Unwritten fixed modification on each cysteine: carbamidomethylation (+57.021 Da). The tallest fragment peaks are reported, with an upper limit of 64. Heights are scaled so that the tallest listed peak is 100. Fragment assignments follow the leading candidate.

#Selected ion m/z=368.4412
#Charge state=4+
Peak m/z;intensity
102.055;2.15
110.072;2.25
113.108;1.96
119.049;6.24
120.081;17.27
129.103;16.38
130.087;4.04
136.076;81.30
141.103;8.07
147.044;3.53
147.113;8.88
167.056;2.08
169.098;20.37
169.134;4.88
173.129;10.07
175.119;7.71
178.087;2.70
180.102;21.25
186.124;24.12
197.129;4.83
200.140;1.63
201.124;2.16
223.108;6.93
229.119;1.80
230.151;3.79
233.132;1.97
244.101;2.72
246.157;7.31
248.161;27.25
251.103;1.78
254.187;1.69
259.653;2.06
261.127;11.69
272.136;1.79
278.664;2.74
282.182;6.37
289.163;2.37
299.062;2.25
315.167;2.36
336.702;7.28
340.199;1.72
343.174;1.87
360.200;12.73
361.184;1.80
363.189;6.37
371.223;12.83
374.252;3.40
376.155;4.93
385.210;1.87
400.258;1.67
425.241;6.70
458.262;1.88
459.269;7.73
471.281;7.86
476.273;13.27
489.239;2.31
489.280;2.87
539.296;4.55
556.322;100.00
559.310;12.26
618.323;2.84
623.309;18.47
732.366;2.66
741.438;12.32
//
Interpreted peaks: nothing assigned
Likeliest peptide: no peptide assigned
Neutral mass: 1469.736 Da

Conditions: The material is from Borreliella burgdorferi. Recorded for this sample: run type: fraction series; strain: B31-5A4; extract: total proteome, high pH reversed-phase fractionation; fraction: fraction 12.